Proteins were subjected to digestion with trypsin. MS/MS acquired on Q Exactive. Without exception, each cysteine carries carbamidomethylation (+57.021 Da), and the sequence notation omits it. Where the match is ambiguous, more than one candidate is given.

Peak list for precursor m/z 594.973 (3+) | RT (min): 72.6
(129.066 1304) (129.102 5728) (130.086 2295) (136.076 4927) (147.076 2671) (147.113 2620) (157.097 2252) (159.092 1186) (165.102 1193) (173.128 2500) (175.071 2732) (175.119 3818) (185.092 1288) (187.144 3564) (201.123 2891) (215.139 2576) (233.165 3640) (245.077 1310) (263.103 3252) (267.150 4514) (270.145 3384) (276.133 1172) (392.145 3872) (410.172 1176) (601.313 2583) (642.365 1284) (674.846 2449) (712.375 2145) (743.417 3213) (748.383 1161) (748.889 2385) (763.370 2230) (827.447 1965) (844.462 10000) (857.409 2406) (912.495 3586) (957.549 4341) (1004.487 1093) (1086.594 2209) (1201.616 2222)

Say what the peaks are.
- 129.102: y1-H2O
- 130.086: y1-NH3
- 147.076: a2
- 147.113: y1
- 173.128: int SL-CO
- 175.071: b2
- 187.144: int IT-CO
- 201.123: int SL
- 215.139: int IT
- 245.077: int DE
- 263.103: int FD
- 270.145: b3-H2O
- 392.145: int FDE
- 410.172: int FFD
- 601.313: y10++
- 642.365: y5
- 674.846: y11++
- 743.417: y6
- 748.383: y12++
- 844.462: y7
- 957.549: y8
- 1086.594: y9
- 1201.616: y10

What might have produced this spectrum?
* SSLFFDEITTNRPQK	confident

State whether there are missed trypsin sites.
No, none.

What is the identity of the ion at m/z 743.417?
m/z 743.417 is identified as y6, representing the last 6 residues (TNRPQK), charge 1+.

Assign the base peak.
Ion: y7. m/z: 844.462. Corresponds to the last 7 residues (TTNRPQK), charge 1+.